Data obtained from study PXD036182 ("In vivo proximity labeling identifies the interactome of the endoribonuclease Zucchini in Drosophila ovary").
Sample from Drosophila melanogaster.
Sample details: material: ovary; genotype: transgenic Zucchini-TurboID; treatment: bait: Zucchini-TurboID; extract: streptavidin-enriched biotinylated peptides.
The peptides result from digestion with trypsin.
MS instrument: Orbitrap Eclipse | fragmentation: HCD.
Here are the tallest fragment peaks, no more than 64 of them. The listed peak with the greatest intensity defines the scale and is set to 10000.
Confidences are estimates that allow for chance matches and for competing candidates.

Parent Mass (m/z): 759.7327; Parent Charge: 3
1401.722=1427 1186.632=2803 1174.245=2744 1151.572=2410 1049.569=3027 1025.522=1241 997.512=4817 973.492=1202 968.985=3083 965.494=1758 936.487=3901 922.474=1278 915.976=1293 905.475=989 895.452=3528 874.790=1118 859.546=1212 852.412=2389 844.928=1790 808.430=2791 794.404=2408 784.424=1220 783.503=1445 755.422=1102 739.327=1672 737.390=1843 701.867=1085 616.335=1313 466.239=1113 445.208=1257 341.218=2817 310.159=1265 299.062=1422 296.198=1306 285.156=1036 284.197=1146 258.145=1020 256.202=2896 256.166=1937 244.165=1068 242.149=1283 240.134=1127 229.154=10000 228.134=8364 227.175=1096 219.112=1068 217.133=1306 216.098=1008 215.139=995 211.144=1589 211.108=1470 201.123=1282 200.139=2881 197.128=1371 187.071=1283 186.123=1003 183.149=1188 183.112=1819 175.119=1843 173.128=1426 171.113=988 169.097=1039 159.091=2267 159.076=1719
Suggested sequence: LNLFTTWSQHLQAASIQYR - 99%
Formula: C104H157N29O29
Calculated mass: 2276.1702 Da
Precursor error: +2.7 ppm
Explained intensity: 39%
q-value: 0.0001
Species: Drosophila melanogaster
Observed mass: 2276.176 Da
Fragment assignments: 175.119: y1 +R, 466.239: y3 +QY, 737.390: y6 +ASI, 808.430: y7 +A, 936.487: y8 +Q, 1049.569: y9 +L, 1186.632: y10 +H, 1401.722: y12 +SQ, 794.404: y13++ +W, 844.928: y14++ +T, 895.452: y15++ +T, 968.985: y16++ +F, 1025.522: y17++ +L, 228.134: b2 +LN, 341.218: b3 +L, 211.108: b2-NH3, 200.139: a2, 159.091: imm. W